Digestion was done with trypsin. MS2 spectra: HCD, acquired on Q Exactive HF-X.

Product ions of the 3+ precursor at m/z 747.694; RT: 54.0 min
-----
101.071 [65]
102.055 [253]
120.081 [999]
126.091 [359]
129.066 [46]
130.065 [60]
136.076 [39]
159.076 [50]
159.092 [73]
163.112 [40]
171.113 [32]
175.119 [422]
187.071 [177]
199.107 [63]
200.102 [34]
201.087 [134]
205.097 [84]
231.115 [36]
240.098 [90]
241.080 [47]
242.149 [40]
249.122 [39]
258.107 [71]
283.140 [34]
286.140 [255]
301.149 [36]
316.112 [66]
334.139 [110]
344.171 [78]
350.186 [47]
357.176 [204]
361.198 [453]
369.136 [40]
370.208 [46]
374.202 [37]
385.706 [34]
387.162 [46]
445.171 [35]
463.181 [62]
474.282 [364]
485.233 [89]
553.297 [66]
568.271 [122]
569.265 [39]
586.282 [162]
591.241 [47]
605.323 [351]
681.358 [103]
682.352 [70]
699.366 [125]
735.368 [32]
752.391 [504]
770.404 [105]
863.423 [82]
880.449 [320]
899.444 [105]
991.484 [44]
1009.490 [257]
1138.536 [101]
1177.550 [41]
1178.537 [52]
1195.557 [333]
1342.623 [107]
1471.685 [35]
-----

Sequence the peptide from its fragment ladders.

The precursor has m/z 747.694 and charge 3+, which gives a neutral mass of 2240.060 Da.

Stepping through the y ions from the C-terminus, beginning from water plus a proton (19.018):
y1 175.119: +156.101 = R
y2 361.198: +186.079 = W
y3 474.282: +113.084 = L/I
y4 605.323: +131.041 = M
y5 752.391: +147.068 = F
y6 880.449: +128.058 = Q
y7 1009.490: +129.041 = E
y8 1138.536: +129.046 = E
y9 1195.557: +57.021 = G
y10 1342.623: +147.066 = F
How far from the last y ion to MH+? 898.44 = an open gap

b ladder from the N-terminus, baseline proton = 1.007:
b2 286.140: +285.133 = a gap consistent with E + R, or V + W
b3 357.176: +71.036 = A
b4 485.233: +128.057 = Q
b5 586.282: +101.049 = T
b6 699.366: +113.084 = L/I
b7 770.404: +71.038 = A
b8 899.444: +129.040 = E

From these steps alone: <gap 285.133>AQTLAEFGEEQFMLWR. Read L as L or I.

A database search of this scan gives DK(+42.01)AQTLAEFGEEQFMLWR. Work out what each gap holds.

- DK(+42.01): calculated 285.132, observed 285.133
Whole peptide: calculated 2240.057 Da, measured 2240.060.

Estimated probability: 99%
Peak assignments: 101.071 [imm. Q] | 102.055 [imm. E] | 120.081 [imm. F] | 126.091 [imm. K(ac)-NH3] | 159.076 [GE-CO internal] | 159.092 [imm. W] | 175.119 [y1] | 187.071 [GE internal] | 200.102 [AQ internal] | 201.087 [AE internal] | 205.097 [FG internal] | 240.098 [EQ-H2O internal] | 242.149 [K(+42.01)A internal] | 258.107 [EQ internal] | 283.140 [AQT-H2O internal] | 286.140 [b2] | 301.149 [AQT internal] | 316.112 [GEE internal] | 334.139 [EFG internal] | 344.171 [y2-NH3] | 350.186 [b6(2+)] | 357.176 [b3] | 361.198 [y2] | 370.208 [K(+42.01)AQ internal] | 385.706 [b7(2+)] | 463.181 [EFGE internal] | 474.282 [y3] | 485.233 [b4] | 568.271 [b5-H2O] | 586.282 [b5] | 605.323 [y4] | 681.358 [b6-H2O] | 699.366 [b6] | 735.368 [y5-NH3] | 752.391 [y5] | 770.404 [b7] | 863.423 [y6-NH3] | 880.449 [y6] | 899.444 [b8] | 991.484 [y7-H2O] | 1009.490 [y7] | 1138.536 [y8] | 1177.550 [y9-H2O] | 1178.537 [y9-NH3] | 1195.557 [y9] | 1342.623 [y10]